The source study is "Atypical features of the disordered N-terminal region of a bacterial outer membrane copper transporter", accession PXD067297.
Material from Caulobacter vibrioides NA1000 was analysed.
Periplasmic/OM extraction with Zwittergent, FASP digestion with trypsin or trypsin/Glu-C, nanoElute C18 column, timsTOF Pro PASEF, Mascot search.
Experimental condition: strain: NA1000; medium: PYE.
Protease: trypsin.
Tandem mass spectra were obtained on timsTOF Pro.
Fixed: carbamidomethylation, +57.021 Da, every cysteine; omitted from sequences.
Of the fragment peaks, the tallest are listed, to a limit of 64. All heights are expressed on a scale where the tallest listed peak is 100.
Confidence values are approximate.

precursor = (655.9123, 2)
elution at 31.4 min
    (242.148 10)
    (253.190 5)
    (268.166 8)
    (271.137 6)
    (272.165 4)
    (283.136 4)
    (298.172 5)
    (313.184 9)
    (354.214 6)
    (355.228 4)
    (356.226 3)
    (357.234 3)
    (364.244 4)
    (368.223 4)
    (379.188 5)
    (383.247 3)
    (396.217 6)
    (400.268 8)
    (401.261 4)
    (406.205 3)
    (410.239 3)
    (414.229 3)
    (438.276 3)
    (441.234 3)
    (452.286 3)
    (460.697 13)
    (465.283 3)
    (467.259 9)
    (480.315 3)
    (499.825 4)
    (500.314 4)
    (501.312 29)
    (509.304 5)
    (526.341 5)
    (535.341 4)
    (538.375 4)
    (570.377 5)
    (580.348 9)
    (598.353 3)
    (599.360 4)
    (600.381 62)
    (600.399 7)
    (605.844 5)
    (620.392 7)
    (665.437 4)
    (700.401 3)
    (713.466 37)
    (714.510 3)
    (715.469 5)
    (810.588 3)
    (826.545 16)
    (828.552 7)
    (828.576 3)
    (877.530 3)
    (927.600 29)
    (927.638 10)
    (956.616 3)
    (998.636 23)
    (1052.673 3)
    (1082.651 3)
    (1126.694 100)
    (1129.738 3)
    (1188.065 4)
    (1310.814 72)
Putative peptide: AIGAATLLVTKPR (99%)
Formula: C59H107N17O16
Bond coverage: 10 of 12
Source protein: mannose-1-phosphate guanylyltransferase (CCNA_03733, A0A0H3CDV9)
Species: Caulobacter vibrioides
Neutral mass: 1309.810 Da
Order taken from the database: K11-R13
Ions assigned: b3 at 242.148; b4 at 313.184; y6²⁺ at 357.234; y3-NH3 at 383.247; y3 at 400.268; b6-H2O at 467.259; y9²⁺ at 499.825; y4 at 501.312; y10-H2O²⁺ at 526.341; y10²⁺ at 535.341; b7-H2O at 580.348; b7 at 598.353; y5 at 600.381; y12²⁺ at 620.392; y6 at 713.466; y7 at 826.545; y8 at 927.600; y9 at 998.636; y11 at 1126.694; prec at 1310.814